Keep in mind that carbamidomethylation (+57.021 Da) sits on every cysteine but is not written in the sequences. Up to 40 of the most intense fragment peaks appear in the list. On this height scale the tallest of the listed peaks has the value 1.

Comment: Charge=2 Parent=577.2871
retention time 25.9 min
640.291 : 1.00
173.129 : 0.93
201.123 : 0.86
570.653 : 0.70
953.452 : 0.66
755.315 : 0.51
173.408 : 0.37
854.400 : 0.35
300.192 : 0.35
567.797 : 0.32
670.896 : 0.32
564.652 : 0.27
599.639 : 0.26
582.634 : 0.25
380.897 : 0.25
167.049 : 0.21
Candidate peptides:
1) TVVVDPAGVCH	fairly high, 90%
Molecular formula: C49H80N14O16S
Theoretical neutral mass: 1152.5597 Da
Bond coverage: 4 of 10
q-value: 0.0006
Protein: Anthranilate synthase component 1 (trpE, A0A0D8FUL2)
Position in protein: 446-456
Measured neutral mass: 1152.560 Da
Peptide ends: one end was not made by the enzyme
Labelled peaks:
y6: 640.29
y7: 755.32
y9: 953.45
b2: 201.12
b3: 300.19
a2: 173.13

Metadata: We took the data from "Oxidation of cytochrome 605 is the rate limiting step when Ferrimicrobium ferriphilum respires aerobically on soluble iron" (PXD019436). Biological source: Ferrimicrobium acidiphilum DSM 19497. Recorded for this sample: strain: DSM 19497; material: cells. The peptides come from proteins digested with trypsin. Spectra were acquired by HCD fragmentation; the instrument was Orbitrap Fusion.